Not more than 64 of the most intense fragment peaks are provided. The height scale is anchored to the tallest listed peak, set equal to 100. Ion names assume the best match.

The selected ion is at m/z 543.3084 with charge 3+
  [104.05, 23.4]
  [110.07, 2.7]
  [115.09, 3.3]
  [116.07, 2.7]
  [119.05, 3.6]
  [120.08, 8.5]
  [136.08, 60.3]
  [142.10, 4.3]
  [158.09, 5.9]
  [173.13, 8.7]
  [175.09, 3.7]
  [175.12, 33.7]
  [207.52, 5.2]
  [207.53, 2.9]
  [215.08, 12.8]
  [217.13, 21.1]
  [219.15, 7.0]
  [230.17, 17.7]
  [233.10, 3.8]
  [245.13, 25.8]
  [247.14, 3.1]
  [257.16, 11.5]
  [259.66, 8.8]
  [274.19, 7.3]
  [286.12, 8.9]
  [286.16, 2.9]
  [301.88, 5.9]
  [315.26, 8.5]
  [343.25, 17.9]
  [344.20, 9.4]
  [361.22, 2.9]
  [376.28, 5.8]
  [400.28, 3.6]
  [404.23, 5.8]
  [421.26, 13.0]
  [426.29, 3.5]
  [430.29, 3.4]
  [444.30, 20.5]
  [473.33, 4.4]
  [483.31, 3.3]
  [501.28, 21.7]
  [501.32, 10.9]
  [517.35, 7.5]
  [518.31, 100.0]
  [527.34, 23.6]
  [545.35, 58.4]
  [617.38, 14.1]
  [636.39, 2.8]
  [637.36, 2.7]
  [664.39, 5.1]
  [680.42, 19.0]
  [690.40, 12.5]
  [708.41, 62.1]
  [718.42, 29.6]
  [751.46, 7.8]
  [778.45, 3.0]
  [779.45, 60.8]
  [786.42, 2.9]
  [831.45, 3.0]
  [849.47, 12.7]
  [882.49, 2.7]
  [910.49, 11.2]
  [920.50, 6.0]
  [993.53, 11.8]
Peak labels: 175.12 y1 +R, 274.19 y2 +V, 421.26 y3 +F, 518.31 y4 +P, 259.66 y4²⁺, 617.38 y5 +V, 718.42 y6 +T, 849.47 y7 +M, 920.50 y8 +A, 343.25 b1 +(tmt)-L, 444.30 b2 +T, 545.35 b3 +T, 708.41 b4 +Y, 779.45 b5 +A, 910.49 b6 +M, 158.09 y1-NH3, 257.16 y2-NH3, 404.23 y3-NH3, 501.28 y4-NH3, 831.45 y7-H2O, 426.29 b2-H2O, 527.34 b3-H2O, 690.40 b4-H2O, 993.53 b7-H2O, 315.26 a1, 517.35 a3, 680.42 a4, 751.46 a5, 882.49 a6, 215.08 internal-MT-H2O, 217.13 internal-PF-CO, 219.15 internal-FV-CO, 233.10 internal-MT, 245.13 internal-PF, 247.14 internal-FV, 344.20 internal-VPF, 104.05 M immonium, 120.08 F immonium, 136.08 Y immonium, 230.17 whole tag
Proposed peptide: (tmt)-LTTYAMTVPFVR, firm, 99%
Modifications: a TMT 6/10/11-plex tag on the N-terminus; Elemental formula: C73[13C]4H123N16[15N]O19S; Theoretical neutral mass: 1626.9006 Da; Share of listed intensity explained: 88%; Protein's organism: Mus musculus; Order not shown by the fragments: none

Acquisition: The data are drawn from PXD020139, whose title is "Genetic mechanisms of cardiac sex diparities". Material from Mus musculus was analysed. Recorded for this sample: material: heart; mixed conditions: sexes and strains or genotypes in one TMT set; fraction: 3. Peptides were generated by digestion with trypsin. Spectra were acquired by HCD fragmentation; the instrument was Q Exactive HF.